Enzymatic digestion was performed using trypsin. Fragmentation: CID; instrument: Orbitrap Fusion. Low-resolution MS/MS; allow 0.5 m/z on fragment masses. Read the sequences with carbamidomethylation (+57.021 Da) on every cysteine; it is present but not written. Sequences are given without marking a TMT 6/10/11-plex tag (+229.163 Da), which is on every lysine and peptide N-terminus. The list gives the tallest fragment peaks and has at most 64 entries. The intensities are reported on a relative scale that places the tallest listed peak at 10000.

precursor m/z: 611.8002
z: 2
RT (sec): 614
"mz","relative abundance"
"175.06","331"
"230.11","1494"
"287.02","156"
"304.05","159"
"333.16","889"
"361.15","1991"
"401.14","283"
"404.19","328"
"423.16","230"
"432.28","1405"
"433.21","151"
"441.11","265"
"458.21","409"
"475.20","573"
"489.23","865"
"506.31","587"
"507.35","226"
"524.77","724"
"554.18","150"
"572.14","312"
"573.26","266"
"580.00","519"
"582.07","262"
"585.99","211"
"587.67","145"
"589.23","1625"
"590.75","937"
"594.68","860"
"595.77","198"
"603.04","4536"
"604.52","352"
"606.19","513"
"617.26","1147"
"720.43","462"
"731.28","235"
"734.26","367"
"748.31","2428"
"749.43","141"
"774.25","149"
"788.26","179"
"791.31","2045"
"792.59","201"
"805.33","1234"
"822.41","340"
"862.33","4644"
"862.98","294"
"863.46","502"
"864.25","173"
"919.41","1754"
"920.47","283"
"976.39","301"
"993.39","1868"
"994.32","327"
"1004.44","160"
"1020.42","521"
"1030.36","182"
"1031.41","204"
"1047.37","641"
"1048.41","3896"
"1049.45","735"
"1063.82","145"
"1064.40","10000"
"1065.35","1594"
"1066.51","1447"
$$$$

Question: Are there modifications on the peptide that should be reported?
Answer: Negative.

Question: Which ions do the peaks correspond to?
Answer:
175.06  y1
333.16  a1
361.15  b1
401.14  y3-NH3
404.19  a2
432.28  b2
433.21  b2 isotope
458.21  y4-NH3
475.20  y4
489.23  b3
589.23  y5-NH3
603.04  p-H2O 2+
606.19  y5
617.26  b4
731.28  b5-NH3
734.26  y6
748.31  b5
749.43  b5 isotope
791.31  y7
805.33  b6
862.33  y8
919.41  b7
920.47  b7 isotope
1020.42  a8
1031.41  b8-NH3
1048.41  b8
1049.45  b8 isotope

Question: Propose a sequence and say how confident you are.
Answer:
- MAGQMGNER: 0.99

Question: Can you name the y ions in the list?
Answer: y1, y4, y5, y6, y7 and y8.

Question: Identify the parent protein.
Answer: Large ribosomal subunit protein uL3 (rplC, P60440), residues 161 to 169.

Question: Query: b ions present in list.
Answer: b1, b2, b3, b4, b5, b6, b7 and b8.